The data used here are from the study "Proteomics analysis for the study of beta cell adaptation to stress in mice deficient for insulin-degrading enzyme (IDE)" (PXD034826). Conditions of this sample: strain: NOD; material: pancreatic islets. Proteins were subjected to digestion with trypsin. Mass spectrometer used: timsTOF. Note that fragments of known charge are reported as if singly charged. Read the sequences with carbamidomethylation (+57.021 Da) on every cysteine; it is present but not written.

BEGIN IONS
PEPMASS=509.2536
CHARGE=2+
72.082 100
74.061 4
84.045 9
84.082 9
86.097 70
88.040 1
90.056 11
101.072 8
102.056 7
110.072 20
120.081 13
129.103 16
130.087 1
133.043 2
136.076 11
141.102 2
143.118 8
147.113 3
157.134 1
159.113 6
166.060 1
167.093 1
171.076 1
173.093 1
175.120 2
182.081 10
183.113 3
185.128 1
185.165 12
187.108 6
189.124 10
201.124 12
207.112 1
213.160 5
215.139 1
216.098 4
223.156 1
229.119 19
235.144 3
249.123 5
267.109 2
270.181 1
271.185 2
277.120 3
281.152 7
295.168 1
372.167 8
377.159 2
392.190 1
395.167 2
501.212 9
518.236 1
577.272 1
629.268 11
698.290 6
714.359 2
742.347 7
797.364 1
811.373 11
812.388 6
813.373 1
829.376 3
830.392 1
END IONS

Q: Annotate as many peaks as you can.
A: 90.056 y(1) +A | 189.124 y(2) +V | 372.167 b(3) +AYH | 501.212 b(4) +E | 629.268 b(5) +Q | 742.347 b(6) +L | 829.376 b(7) +S | 811.373 b(7)-H2O | 207.112 a(2) | 714.359 a(6) | 159.113 int(SV-CO) | 183.113 int(LS-H2O) | 187.108 int(SV) | 201.124 int(LS) | 267.109 int(HE) | 377.159 int(HEQ-H2O) | 395.167 int(HEQ) | 72.082 immonium V | 84.045 immonium E-H2O | 86.097 immonium L/I | 101.072 immonium Q | 102.056 immonium E | 110.072 immonium H | 136.076 immonium Y

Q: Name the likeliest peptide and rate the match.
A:
- AYHEQLSVA | 0.98